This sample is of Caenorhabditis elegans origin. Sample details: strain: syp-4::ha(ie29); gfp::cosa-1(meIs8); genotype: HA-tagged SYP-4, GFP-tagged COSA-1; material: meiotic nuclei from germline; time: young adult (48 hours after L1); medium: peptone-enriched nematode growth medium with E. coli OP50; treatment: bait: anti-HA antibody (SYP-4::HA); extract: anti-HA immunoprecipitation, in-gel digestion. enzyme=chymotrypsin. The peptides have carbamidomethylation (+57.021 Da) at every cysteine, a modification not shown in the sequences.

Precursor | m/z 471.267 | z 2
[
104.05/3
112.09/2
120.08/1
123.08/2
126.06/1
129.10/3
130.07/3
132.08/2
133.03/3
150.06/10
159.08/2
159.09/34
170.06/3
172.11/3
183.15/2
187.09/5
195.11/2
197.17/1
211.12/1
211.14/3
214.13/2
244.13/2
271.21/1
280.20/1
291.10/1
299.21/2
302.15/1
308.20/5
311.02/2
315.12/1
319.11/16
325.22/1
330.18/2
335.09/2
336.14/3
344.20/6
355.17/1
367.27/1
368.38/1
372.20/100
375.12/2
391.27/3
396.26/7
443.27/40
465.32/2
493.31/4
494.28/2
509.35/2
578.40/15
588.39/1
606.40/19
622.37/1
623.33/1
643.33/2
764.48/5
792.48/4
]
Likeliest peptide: KGLPPLWM (confidence 99%)
Theoretical neutral mass: 940.5204 Da; Matched intensity: 34%; Precursor neutral mass: 940.519 Da; Residues the ladder does not order: K1-L3
Peaks accounted for:
104.05 Imm-M
150.06 y1
159.09 Imm-W
271.21 a3
299.21 b3
308.20 int(LPP)
336.14 y2
396.26 b4
465.32 a5
493.31 b5
494.28 int(PPLW)
578.40 a6
588.39 b6-18
606.40 b6
643.33 y5
764.48 a7
792.48 b7